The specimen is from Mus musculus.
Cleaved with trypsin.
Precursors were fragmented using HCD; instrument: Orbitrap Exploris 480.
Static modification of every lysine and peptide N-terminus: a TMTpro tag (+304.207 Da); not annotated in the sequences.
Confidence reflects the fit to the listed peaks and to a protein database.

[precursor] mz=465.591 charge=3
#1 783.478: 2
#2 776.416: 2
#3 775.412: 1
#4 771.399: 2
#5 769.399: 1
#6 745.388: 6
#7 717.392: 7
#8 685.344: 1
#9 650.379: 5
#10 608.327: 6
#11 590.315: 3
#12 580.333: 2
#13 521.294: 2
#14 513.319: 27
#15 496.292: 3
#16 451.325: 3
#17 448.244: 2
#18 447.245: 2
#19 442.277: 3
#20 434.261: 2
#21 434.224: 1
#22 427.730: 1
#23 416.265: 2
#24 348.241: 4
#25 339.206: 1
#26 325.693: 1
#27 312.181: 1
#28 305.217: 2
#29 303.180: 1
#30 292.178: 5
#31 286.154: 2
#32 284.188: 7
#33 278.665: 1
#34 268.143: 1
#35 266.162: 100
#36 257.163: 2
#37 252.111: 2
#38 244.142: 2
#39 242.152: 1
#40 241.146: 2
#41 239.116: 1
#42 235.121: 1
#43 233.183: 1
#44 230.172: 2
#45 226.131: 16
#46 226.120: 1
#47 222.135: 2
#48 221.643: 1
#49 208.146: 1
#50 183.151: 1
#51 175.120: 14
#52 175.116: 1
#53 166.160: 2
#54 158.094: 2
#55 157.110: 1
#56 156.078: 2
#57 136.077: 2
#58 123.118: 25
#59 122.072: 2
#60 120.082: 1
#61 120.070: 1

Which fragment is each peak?
175.120 y1+
303.180 y2+
416.265 y3+
513.319 y4+
257.163 y4++
650.379 y5+
325.693 y5++
434.261 b1+
521.294 b2+
608.327 b3+
745.388 b4+
157.110 y1-H2O+
158.094 y1-NH3+
286.154 y2-NH3+
496.292 y4-NH3+
590.315 b3-H2O+
580.333 a3+
717.392 a4+
339.206 int(PLQ)
305.217 cleaved tag

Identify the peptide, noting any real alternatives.
ESSHHPLQR (near certain, 99%)